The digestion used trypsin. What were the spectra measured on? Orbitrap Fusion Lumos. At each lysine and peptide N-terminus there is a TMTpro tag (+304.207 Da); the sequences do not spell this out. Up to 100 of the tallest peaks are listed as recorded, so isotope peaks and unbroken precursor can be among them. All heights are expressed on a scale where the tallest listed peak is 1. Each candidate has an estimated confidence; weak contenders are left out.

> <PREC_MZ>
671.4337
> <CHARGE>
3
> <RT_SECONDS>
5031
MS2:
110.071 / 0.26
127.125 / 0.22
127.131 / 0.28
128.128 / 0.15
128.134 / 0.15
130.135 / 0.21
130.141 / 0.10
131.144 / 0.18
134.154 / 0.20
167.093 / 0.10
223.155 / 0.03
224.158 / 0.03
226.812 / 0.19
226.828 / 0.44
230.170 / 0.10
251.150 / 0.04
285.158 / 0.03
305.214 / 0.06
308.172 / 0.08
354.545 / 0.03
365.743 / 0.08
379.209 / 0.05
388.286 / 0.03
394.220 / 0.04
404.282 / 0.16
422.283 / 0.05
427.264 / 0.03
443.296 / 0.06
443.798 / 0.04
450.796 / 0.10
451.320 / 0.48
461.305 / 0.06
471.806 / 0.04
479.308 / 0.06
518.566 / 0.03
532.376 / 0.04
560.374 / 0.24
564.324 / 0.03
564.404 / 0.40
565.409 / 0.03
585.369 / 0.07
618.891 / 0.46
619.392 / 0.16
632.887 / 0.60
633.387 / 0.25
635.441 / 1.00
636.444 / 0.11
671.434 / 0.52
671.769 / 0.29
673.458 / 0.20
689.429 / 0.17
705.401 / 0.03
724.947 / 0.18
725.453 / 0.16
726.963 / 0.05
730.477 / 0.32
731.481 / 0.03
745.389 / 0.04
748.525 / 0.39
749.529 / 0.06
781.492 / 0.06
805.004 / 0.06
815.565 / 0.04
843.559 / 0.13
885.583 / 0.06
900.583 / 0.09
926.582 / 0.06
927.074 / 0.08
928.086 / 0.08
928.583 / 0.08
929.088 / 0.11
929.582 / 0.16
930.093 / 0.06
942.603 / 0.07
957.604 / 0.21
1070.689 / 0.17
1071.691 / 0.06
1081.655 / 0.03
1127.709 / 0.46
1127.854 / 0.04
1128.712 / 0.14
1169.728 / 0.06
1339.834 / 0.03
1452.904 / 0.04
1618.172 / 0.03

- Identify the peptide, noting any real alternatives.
  1. VGVIGIGGLGHIAIK (confidence 0.99)

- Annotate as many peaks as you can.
  451.32: y1, 564.40: y2, 635.44: y3, 748.53: y4, 885.58: y5, 443.30: y5 2+, 942.60: y6, 471.81: y6 2+, 1169.73: y9, 585.37: y9 2+, 1339.83: y11, 726.96: y12 2+, 805.00: y14 2+, 404.28: b1, 461.31: b2, 560.37: b3, 673.46: b4, 730.48: b5, 843.56: b6, 900.58: b7, 957.60: b8, 1070.69: b9, 1127.71: b10, 632.89: b11 2+, 689.43: b12 2+, 724.95: b13 2+, 781.49: b14 2+, 532.38: a3, 815.57: a6, 671.43: precursor 3+, 223.16: internal-HI-CO, 251.15: internal-HI, 308.17: internal-LGH, 379.21: internal-GHIA, 110.07: imm H, 305.21: tag ion, 127.13: reporter ion, 127.13: reporter ion, 128.13: reporter ion, 128.13: reporter ion, 130.14: reporter ion, 130.14: reporter ion, 131.14: reporter ion, 134.15: reporter ion, 443.80: y5 2+ 13C, 565.41: y2 13C, 633.39: b11 2+ 13C, 636.44: y3 13C, 671.77: precursor 3+ 13C, 725.45: b13 2+ 13C, 731.48: b5 13C, 749.53: y4 13C, 1071.69: b9 13C, 1128.71: b10 13C